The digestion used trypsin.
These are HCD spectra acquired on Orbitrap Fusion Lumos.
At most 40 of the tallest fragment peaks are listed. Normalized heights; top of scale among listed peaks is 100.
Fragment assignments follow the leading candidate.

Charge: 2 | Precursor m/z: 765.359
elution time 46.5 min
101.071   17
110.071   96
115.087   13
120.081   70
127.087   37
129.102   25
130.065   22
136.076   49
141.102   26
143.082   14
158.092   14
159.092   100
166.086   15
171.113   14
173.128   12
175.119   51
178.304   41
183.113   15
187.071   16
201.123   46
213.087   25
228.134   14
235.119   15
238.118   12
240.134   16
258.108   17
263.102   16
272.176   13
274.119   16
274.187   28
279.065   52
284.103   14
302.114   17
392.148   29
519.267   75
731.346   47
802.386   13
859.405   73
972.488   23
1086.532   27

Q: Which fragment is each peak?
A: 175.119 is y1 | 519.267 is y4 | 731.346 is y6 | 802.386 is y7 | 859.405 is y8 | 972.488 is y9 | 1086.532 is y10 | 143.082 is b2 | 258.108 is b3 | 158.092 is y1-NH3 | 115.087 is a2 | 159.092 is immonium W

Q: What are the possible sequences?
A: AADWNLGAPDWTGR
ID confidence: 99%
Not ruled out: -

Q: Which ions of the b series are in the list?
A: b2 and b3.

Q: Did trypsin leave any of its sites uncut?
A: It has none.

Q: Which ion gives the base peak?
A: The ion immonium W gives the peak at m/z 159.092; it corresponds to the immonium ion of tryptophan.

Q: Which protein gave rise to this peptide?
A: NECAP PHear domain-containing protein (O3P69_008759, A0AAW0SNC3), residues 45 to 58.